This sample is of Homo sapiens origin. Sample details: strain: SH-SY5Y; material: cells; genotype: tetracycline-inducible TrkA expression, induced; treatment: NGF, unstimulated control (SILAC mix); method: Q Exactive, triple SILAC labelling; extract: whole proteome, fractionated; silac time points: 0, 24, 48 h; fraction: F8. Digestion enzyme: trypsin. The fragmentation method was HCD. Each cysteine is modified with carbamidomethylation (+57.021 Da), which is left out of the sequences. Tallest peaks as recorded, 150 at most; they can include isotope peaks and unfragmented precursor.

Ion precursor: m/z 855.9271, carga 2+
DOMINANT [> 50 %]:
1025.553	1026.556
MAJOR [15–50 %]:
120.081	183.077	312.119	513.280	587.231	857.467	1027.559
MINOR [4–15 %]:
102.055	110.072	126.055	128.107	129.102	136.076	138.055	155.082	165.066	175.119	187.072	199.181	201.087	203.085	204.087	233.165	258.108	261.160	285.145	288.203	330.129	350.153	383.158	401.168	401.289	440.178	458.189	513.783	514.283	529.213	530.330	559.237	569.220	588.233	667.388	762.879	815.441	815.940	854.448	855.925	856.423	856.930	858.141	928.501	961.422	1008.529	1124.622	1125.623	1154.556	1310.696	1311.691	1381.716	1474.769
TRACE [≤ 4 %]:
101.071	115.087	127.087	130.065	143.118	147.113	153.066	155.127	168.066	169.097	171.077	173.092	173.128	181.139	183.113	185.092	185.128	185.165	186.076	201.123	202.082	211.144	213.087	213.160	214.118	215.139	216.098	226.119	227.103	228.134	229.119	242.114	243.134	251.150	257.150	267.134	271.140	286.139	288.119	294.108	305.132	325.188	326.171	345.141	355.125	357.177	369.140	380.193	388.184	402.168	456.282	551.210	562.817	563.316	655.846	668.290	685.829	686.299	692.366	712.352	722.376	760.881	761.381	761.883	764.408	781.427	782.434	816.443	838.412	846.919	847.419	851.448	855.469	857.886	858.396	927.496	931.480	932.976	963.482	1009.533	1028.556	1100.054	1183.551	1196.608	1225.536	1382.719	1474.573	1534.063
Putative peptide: (+42.01)-ASEAGEVPFNHEILR (very strong)
Modifications: acetylation on the N-terminus; Formula: C75H115N21O25; Precursor mass error: +1.4 ppm; Intensity explained: 65%; Backbone bonds with an ion: 13 of 14; Protein match: COP9 signalosome complex subunit 6 (COPS6, Q7L5N1); Protein positions: 244-258; Measured neutral mass: 1709.840 Da
Marked peaks:
y1	175.12
y2	288.20
y3	401.29
y4	530.33
y5	667.39
y6	781.43
y7	928.50
y8	1025.55
y8++	513.28
y9	1124.62
y9++	562.82
y11	1310.70
y11++	655.85
y12	1381.72
b2	201.09
b3	330.13
b4	401.17
b5	458.19
b6	587.23
b7	686.30
y6-NH3	764.41
y8-NH3	1008.53
b2-H2O	183.08
b3-H2O	312.12
b4-H2O	383.16
b5-H2O	440.18
b6-H2O	569.22
b7-H2O	668.29
a2	173.09
a6	559.24
prec-H2O++	846.92
prec++	855.93
int GE	187.07
int EV-CO	201.12
int EI-CO	215.14
int EV	229.12
int EI	243.13
int EAG	258.11
int GEV	286.14
int SEA	288.12
int EVP	326.17
int SEAG	345.14
int AGEV	357.18
int HEI	380.19
imm(E)	102.06
imm(H)	110.07
imm(F)	120.08
b4 isotope	402.17
y8++ isotope	513.78
y8++ 2nd isotope	514.28
y9++ isotope	563.32
b6 isotope	588.23
y6 isotope	782.43
prec-H2O++ isotope	847.42
prec++ isotope	856.42
prec++ 2nd isotope	856.93
y8-NH3 isotope	1009.53
y8 isotope	1026.56
y8 2nd isotope	1027.56
y8 3rd isotope	1028.56
y9 isotope	1125.62
y11 isotope	1311.69
y12 isotope	1382.72